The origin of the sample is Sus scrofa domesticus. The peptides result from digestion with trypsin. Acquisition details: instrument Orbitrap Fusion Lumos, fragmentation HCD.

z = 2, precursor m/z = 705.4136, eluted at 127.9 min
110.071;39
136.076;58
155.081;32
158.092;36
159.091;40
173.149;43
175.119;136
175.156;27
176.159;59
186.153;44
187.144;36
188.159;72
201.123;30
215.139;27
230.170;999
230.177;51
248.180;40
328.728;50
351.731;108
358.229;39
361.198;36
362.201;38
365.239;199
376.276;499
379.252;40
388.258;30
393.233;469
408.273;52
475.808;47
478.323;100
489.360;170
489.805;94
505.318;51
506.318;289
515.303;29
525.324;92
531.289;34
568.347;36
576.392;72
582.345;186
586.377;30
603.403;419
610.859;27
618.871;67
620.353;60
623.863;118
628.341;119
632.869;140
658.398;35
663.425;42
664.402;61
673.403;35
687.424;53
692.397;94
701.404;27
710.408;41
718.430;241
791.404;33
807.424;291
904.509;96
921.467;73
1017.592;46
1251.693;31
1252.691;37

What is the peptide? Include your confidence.
[TMT6plex]-YLWDNIK[TMT6plex]
ID confidence: 0.99

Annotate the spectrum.
376.276 y1 +K[TMT6plex]; 489.360 y2 +I; 603.403 y3 +N; 718.430 y4 +D; 904.509 y5 +W; 1017.592 y6 +L; 393.233 b1 +[TMT6plex]-Y; 506.318 b2 +L; 692.397 b3 +W; 807.424 b4 +D; 921.467 b5 +N; 586.377 y3-NH3; 701.404 y4-NH3; 365.239 a1; 478.323 a2; 664.402 a3; 136.076 Y immonium; 159.091 W immonium; 230.170 cleaved tag

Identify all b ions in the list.
b1, b2, b3, b4 and b5.

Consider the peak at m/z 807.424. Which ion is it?
What appears at m/z 807.424 is b4, namely the first 4 residues (YLWD), charge 1+.

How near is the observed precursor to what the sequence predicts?
Since the calculated m/z is 705.4133, the error works out to +0.4 ppm.

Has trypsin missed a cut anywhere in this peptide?
Zero missed sites.